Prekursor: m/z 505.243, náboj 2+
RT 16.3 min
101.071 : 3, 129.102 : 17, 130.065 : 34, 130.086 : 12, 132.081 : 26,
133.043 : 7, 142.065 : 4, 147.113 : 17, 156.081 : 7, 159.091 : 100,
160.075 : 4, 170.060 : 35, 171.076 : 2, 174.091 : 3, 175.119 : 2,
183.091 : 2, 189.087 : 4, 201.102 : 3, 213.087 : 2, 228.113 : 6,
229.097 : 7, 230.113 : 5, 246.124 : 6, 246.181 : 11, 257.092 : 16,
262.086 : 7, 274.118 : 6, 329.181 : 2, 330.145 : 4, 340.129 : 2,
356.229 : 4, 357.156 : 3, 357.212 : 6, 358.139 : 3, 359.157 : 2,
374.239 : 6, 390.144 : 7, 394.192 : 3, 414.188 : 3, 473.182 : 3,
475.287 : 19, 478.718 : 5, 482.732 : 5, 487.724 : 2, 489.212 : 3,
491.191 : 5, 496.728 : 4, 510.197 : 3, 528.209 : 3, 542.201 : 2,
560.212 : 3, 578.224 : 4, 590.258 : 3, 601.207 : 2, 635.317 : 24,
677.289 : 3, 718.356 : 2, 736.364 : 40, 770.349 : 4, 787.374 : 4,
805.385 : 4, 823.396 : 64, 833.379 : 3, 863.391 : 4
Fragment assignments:
m/z 147.113: y1
m/z 246.181: y2
m/z 374.239: y3
m/z 475.287: y4
m/z 635.317: y5
m/z 736.364: y6
m/z 823.396: y7
m/z 274.118: b2
m/z 129.102: y1-H2O
m/z 130.086: y1-NH3
m/z 356.229: y3-H2O
m/z 357.212: y3-NH3
m/z 718.356: y6-H2O
m/z 805.385: y7-H2O
m/z 357.156: b3-H2O
m/z 246.124: a2
m/z 496.728: precursor-NH3^2
m/z 171.076: int ST-H2O
m/z 189.087: int ST
m/z 230.113: int TQ
m/z 262.086: int TC[Carbamidomethyl]
m/z 329.181: int TQV
m/z 390.144: int C[Carbamidomethyl]TQ
m/z 489.212: int C[Carbamidomethyl]TQV
m/z 491.191: int TC[Carbamidomethyl]TQ
m/z 101.071: imm. Q
m/z 133.043: imm. C(cam)
m/z 159.091: imm. W
Best candidate: WSTC[Carbamidomethyl]TQVK
Assignment confidence: 0.99
Modified residues: carbamidomethylation on C4 | Elemental formula: C43H68N12O14S | Monoisotopic mass: 1008.4699 Da | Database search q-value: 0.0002 | From protein: Titin (TTN, Q8WZ42) | Position in protein: 26269-26276

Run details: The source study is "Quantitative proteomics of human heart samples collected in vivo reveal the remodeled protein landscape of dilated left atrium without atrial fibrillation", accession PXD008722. The sample is from Homo sapiens. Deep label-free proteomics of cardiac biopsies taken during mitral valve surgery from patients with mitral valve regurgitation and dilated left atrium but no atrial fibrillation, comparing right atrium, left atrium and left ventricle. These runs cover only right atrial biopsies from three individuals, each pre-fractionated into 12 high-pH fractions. Conditions of this sample: material: right atrium biopsy; clinical group: mitral valve regurgitation; fraction: 5. Digestion protease: trypsin. For these measurements the instrument was Q Exactive and fragmentation was done by HCD.